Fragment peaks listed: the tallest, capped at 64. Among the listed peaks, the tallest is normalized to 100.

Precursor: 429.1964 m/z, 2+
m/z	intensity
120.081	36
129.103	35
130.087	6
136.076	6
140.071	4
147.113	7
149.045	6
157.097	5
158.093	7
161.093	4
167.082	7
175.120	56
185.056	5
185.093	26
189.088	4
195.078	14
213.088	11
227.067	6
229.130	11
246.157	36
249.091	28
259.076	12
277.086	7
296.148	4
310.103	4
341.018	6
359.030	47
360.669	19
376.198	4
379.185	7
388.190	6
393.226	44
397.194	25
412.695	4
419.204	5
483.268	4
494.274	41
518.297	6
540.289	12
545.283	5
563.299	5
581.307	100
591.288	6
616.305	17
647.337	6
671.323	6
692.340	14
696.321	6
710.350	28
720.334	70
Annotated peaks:
- 120.081: immonium F
- 158.093: y1-NH3
- 161.093: int ST-CO
- 175.120: y1
- 189.088: int ST
- 213.088: b2-CH4SO
- 229.130: y2-NH3
- 246.157: y2
- 249.091: a2
- 259.076: b2-H2O
- 277.086: b2
- 376.198: y3-NH3
- 393.226: y3
- 397.194: precursor-CH4SO++
- 494.274: y4
- 563.299: y5-H2O
- 581.307: y5
- 692.340: y6-H2O
- 710.350: y6
Hits:
1. M[Oxidation]ESTFAR | confident, 99%
Modifications: oxidation on M1
Calculated mass: 856.3749 Da
Cleavages seen: 6 of 6

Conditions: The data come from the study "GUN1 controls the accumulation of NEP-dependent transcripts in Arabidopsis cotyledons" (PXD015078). The sample comes from Arabidopsis thaliana. Sample details: strain: Col-0; genotype: wild type; material: seedlings (cotyledons); treatment: none (no lincomycin); time: 6 days after sowing; extract: soluble protein fraction. The digest was prepared with trypsin. The mass spectrometer was Q Exactive.